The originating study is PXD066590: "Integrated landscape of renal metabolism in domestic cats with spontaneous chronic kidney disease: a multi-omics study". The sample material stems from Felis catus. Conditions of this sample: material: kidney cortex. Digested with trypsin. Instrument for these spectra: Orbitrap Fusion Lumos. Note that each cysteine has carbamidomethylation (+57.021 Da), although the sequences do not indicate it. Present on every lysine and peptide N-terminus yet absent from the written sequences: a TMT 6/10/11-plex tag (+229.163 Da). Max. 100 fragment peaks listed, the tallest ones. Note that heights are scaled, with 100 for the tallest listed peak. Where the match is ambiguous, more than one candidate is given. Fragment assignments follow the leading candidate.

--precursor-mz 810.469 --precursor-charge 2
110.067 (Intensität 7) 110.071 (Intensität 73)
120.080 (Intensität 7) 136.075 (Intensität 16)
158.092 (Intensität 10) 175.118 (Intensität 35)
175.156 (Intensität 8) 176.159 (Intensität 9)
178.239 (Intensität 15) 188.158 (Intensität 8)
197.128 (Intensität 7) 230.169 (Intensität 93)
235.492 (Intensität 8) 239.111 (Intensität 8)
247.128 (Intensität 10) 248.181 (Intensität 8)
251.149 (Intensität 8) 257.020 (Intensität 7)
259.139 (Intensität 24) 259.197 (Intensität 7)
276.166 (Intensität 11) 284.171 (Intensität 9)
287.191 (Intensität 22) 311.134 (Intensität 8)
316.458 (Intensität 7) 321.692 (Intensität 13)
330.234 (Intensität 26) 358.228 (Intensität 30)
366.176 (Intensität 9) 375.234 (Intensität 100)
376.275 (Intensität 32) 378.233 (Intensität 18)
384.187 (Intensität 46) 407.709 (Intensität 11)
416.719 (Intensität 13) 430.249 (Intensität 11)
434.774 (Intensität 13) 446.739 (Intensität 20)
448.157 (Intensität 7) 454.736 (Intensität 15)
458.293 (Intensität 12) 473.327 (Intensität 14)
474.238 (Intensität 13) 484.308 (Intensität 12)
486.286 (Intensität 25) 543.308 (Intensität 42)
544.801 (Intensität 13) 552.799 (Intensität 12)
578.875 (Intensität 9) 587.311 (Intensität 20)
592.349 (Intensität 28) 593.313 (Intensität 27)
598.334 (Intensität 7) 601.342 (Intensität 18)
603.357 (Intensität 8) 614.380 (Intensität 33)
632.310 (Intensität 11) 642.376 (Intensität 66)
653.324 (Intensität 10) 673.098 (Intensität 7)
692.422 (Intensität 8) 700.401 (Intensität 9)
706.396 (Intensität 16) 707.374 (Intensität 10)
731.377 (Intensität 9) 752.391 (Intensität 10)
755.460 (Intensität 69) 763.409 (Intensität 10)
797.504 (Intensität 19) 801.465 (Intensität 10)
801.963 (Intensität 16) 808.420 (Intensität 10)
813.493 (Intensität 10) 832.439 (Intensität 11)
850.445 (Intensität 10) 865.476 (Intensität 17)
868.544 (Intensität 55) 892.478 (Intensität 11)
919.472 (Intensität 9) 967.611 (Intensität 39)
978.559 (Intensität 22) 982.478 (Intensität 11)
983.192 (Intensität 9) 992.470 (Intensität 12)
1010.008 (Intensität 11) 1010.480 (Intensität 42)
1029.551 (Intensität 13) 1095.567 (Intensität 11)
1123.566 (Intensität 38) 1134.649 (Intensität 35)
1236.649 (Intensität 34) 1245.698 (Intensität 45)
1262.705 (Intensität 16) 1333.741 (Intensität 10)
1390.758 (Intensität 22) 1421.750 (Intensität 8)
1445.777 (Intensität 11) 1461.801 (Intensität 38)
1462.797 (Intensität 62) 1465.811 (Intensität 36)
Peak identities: 175.118 is y1 | 276.166 is y2 | 375.234 is y3 | 653.324 is y5 | 752.391 is y6 | 865.476 is y7 | 978.559 is y8 | 1134.649 is y10 | 1262.705 is y11 | 1333.741 is y12 | 287.191 is b1 | 358.228 is b2 | 486.286 is b3 | 543.308 is b4 | 642.376 is b5 | 755.460 is b6 | 868.544 is b7 | 967.611 is b8 | 1245.698 is b10 | 158.092 is y1-NH3 | 259.139 is y2-NH3 | 259.197 is a1 | 330.234 is a2 | 458.293 is a3 | 614.380 is a5 | 801.465 is prec-H2O^2 | 136.075 is Imm-Y | 230.169 is intact tag | 801.963 is prec-H2O^2 M+1
Possible sequences:
1. GAQGVILVYDVTR [near certain, 99%]
Theoretical neutral mass: 1618.9245 Da; Bond coverage: 11 of 12; Protein match: Ras-related protein Rab-18 (RAB18, A0ABI7XQJ9); Protein positions: 80-92; Measured neutral mass: 1618.923 Da